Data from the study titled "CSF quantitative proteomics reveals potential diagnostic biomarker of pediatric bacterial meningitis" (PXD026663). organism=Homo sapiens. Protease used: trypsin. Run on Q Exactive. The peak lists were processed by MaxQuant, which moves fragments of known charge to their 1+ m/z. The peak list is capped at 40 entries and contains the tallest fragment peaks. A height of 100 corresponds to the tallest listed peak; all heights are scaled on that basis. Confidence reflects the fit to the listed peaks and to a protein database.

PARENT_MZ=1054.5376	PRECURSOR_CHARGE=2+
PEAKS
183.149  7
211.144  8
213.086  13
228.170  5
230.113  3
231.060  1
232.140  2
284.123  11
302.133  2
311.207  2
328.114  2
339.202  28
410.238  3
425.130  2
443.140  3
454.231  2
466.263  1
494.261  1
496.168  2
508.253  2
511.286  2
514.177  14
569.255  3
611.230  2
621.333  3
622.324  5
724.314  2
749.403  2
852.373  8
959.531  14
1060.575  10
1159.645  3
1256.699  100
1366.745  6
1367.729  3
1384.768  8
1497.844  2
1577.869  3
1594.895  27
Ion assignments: y_2 at 232.140 | y_4 at 508.253 | y_5 at 621.333 | y_8 at 959.531 | y_9 at 1060.575 | y_10 at 1159.645 | y_11 at 1256.699 | y_12 at 1384.768 | y_13 at 1497.844 | y_14 at 1594.895 | b_2 at 231.060 | b_3 at 328.114 | b_4 at 443.140 | b_5 at 514.177 | b_6 at 611.230 | b_7 at 724.314 | b_8 at 852.373 | y_12-18 at 1366.745 | y_12-17 at 1367.729 | y_14-17 at 1577.869 | b_4-18 at 425.130 | b_5-18 at 496.168 | internal PL-28 at 183.149 | internal PL at 211.144 | internal DP at 213.086 | internal PDA at 284.123 | internal PLQ at 339.202 | internal APLQ at 410.238 | internal PDAPL at 494.261
Shortlist:
1. DDPDAPLQPVTPLQLFEGR (0.99)
Intensity explained: 91% | Cleavages seen: 13 of 18